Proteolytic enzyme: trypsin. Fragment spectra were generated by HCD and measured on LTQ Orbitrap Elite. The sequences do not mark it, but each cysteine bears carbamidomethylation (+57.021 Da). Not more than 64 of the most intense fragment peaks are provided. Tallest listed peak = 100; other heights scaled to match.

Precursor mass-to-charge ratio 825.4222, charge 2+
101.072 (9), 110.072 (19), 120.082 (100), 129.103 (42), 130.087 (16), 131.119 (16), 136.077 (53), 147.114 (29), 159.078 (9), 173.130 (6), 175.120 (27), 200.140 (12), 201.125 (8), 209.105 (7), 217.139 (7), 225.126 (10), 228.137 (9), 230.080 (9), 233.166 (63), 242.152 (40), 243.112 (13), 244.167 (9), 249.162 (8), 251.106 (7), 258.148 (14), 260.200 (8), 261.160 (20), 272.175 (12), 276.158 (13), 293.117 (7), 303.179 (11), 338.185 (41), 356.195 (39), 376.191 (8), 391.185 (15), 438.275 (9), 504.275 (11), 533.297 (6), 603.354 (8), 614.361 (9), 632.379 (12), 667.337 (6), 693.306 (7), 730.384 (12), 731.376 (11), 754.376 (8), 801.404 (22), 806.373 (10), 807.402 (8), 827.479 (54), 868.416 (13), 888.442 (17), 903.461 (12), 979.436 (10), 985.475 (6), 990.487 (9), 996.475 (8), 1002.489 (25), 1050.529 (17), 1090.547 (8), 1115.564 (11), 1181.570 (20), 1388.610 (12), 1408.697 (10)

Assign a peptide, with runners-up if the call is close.
IQNIMFNADQQTVK, confident, 99%

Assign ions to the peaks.
101.072 [Imm-Q], 120.082 [Imm-F], 129.103 [y(1)-H2O], 130.087 [y(1)-NH3], 147.114 [y(1)], 225.126 [b(2)-NH3], 242.152 [b(2)], 338.185 [b(3)-H2O], 356.195 [b(3)], 603.354 [y(5)], 903.461 [y(8)], 1050.529 [y(9)], 1181.570 [y(10)], 1408.697 [y(12)]
Probably mixed in: FIDNYQNSYLDEK, charge 2, m/z 824.88; its peaks: 261.160 [b(2)], 276.158 [y(2)], 376.191 [b(3)], 391.185 [y(3)], 667.337 [y(5)], 868.416 [y(7)], 996.475 [y(8)], 1388.610 [y(11)]